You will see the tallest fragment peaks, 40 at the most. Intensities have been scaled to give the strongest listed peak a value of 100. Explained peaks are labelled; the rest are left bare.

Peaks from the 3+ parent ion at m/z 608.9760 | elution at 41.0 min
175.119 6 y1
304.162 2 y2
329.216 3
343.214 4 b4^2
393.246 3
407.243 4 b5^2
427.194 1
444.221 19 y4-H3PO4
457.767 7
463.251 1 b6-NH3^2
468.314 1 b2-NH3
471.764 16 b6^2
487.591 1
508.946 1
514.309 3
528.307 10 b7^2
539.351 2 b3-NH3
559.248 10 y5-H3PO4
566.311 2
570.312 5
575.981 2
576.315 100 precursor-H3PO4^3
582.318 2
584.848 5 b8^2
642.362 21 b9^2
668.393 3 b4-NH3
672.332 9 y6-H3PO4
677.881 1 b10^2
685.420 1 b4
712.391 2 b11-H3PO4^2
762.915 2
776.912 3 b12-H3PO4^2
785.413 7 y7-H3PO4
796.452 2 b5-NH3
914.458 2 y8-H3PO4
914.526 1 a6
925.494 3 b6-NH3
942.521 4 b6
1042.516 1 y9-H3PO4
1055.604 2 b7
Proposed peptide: (tmt)-RVAEQELLDAS(ph)ER
Conf.: 99%
PTMs: a TMT 6/10/11-plex tag on the N-terminus and phosphorylation on S11; Formula: C70[13C]4H127N21[15N]O29P; Precursor mass error: +4.4 ppm; Protein: Myosin-4 (Myh4, Q5SX39); Residues: 1704-1716

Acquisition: Biological source: Mus musculus. Sample details: strain: C57BL/6J; material: quadriceps muscle; extract: TiO2 phosphopeptide enrichment (acetyl-lysine flow-through); sex: male; mixed groups: young, aged, aged + Corylin, pooled reference. Proteins were digested with trypsin. The experiment used Orbitrap Fusion Lumos as its mass spectrometer.